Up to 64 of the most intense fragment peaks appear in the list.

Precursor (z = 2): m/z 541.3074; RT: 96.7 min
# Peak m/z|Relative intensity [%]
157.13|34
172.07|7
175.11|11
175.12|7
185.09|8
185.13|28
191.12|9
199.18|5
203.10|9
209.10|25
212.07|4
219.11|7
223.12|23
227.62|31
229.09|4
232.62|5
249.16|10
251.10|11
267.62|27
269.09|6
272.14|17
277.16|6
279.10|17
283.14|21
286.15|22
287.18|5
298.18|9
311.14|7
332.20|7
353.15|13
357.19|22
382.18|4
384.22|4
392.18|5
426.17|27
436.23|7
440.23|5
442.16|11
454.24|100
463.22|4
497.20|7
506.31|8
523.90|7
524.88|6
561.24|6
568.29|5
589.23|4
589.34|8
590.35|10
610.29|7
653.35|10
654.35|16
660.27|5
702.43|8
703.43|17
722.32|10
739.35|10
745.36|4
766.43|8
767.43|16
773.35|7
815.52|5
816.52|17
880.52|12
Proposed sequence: TTLLM(ox)ALFR, probability 90%
Modified residues: oxidation on M5
Formula: C49H84N12O13S
Precursor mass error: +0.1 ppm
Share of listed intensity explained: 11%
Backbone bonds with an ion: 5 of 8
From protein: Putative ABC transporter (CrMRP2, Q50JT7)
Position in protein: 1202-1210
Precursor neutral mass: 1080.600 Da
Peak assignments: 175.12 is y1, 506.31 is y4, 653.35 is y5, 766.43 is y6, 203.10 is b2, 589.34 is y5-64, 702.43 is y6-64, 815.52 is y7-64, 185.09 is b2-18, 298.18 is b3-18, 175.11 is a2

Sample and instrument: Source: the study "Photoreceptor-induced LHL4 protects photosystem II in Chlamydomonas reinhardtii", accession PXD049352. Sample from Chlamydomonas reinhardtii. Protein digestion was performed with trypsin. The instrument was Orbitrap Exploris 480.